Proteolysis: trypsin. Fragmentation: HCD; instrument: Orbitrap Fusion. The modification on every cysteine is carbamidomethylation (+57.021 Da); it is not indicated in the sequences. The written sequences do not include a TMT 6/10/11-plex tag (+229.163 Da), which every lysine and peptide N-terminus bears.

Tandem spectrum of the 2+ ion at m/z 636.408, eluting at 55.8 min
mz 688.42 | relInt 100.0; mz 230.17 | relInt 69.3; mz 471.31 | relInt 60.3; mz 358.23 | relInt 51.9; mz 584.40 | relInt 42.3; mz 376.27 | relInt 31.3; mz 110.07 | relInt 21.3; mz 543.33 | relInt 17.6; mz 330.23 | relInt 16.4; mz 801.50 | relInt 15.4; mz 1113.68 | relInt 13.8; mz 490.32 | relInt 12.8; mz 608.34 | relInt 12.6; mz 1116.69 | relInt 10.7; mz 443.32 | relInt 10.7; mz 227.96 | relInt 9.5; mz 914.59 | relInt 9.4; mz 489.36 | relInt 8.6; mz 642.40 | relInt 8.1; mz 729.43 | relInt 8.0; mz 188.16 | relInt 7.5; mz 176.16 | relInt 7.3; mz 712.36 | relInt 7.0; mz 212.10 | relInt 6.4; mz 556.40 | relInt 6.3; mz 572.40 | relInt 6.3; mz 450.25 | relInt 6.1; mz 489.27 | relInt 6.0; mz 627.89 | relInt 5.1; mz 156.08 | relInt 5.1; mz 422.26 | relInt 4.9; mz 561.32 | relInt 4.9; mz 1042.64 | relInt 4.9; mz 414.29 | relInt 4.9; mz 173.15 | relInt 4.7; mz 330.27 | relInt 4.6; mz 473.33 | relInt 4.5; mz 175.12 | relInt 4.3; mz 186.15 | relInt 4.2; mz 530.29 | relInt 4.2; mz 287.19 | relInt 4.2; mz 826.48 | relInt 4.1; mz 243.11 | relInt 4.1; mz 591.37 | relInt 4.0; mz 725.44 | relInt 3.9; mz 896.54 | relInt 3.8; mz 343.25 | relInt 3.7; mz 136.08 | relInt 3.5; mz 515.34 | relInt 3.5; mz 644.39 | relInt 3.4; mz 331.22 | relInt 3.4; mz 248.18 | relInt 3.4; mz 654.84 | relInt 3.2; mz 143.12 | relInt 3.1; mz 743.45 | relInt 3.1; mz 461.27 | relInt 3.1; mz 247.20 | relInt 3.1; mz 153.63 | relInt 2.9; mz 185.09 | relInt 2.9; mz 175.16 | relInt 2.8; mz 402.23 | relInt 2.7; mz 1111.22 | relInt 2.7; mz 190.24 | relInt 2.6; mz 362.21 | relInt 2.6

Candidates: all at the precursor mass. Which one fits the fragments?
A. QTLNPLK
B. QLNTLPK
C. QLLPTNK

C fits best.

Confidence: 0.99
Annotation: 230.17 (intact tag); 330.23 (a1+); 358.23 (b1+); 376.27 (y1+); 443.32 (a2+); 471.31 (b2+); 490.32 (y2+); 556.40 (a3+); 584.40 (b3+); 591.37 (y3+); 627.89 (prec-NH3++); 688.42 (y4+); 801.50 (y5+); 896.54 (b6+); 914.59 (y6+)